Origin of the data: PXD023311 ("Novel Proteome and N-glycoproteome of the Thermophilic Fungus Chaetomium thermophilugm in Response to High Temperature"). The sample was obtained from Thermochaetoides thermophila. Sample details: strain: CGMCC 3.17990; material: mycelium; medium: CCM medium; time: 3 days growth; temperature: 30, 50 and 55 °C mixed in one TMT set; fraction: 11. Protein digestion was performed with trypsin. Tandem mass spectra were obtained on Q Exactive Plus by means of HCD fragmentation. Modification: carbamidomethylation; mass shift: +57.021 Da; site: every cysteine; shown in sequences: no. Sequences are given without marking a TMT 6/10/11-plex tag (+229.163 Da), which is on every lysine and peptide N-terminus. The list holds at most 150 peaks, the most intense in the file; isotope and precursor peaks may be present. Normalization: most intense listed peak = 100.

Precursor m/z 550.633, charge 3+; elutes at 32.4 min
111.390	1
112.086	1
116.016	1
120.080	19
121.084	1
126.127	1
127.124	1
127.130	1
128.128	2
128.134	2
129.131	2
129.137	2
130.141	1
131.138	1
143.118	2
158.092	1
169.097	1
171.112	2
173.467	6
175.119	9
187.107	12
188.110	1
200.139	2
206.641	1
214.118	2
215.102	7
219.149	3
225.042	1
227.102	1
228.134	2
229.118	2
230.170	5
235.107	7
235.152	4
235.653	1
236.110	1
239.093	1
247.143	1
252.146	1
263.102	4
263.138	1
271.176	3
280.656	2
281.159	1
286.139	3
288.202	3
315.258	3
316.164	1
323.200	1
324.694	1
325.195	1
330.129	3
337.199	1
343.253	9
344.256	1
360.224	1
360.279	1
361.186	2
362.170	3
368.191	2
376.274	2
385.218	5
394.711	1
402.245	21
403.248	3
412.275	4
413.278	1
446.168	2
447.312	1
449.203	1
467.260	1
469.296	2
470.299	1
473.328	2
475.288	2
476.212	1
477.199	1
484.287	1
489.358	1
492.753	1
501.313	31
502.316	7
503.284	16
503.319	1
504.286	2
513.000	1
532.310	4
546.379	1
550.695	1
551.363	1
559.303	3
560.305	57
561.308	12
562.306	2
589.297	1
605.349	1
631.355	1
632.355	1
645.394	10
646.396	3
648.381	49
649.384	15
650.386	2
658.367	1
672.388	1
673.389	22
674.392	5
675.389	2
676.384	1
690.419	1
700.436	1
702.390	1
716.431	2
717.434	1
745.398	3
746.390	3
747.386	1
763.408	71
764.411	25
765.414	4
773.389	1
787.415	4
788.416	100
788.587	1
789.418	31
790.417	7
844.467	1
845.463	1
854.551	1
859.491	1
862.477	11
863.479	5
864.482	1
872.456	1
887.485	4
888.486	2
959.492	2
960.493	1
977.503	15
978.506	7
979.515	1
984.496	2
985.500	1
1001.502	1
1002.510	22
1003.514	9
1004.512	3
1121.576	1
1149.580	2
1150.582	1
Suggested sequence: LCGLDVDFVNLR
Match confidence: high
Bonds covered: 11 of 11 | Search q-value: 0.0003 | Organism: Chaetomium thermophilum | Order not fixed by the main ion series: none
What each peak is:
788.416	b5
763.408	y6
560.305	b3
648.381	y5
789.418	b5 iso1
501.313	y4
764.411	y6 iso1
673.389	b4
1002.510	b7
402.245	y3
120.080	immonium F
503.284	b2
977.503	y8
649.384	y5 iso1
561.308	b3 iso1
187.107	int. DV-CO
862.477	y7
645.394	a4
175.119	y1
343.253	b1
1003.514	b7 iso1
978.506	y8 iso1
215.102	int. DV
790.417	b5 iso2
235.107	int. DF-CO
502.316	y4 iso1
385.218	y3-NH3
863.479	y7 iso1
674.392	b4 iso1
230.170	tag ion
765.414	y6 iso2
887.485	b6
532.310	a3
263.102	int. DF
219.149	int. FV-CO
288.202	y2
745.398	y6-H2O
403.248	y3 iso1
646.396	a4 iso1
271.176	y2-NH3
286.139	int. GLD
315.258	a1
330.129	int. DVD
1004.512	b7 iso2
362.170	int. VDF
504.286	b2 iso1
200.139	int. NL-CO
229.118	int. LD
475.288	a2
984.496	b7-H2O
228.134	int. NL
143.118	int. GL-CO
129.137	reporter
562.306	b3 iso2
446.168	int. CGLD
171.112	int. GL
959.492	y8-H2O
128.128	reporter
214.118	int. VN
361.186	int. FVN
128.134	reporter
1149.580	b8
129.131	reporter
650.386	y5 iso2
888.486	b6 iso1
675.389	b4 iso2
130.141	reporter
121.084	immonium F iso1
126.127	reporter
631.355	y5-NH3
979.515	y8 iso2
127.130	reporter
1150.582	b8 iso1
960.493	y8-H2O iso1
484.287	y4-NH3
127.124	reporter
158.092	y1-NH3
247.143	int. FV
324.694	y5^2+
131.138	reporter
476.212	int. DFVN
344.256	b1 iso1
844.467	y7-H2O
859.491	a6
985.500	b7-H2O iso1
864.482	y7 iso2
477.199	int. DVDF
503.319	y4 iso2
112.086	immonium R-NH3
845.463	y7-H2O iso1
236.110	int. DF-CO iso1
1121.576	a8
325.195	y5^2+ iso1
632.355	y5-NH3 iso1
188.110	int. DV-CO iso1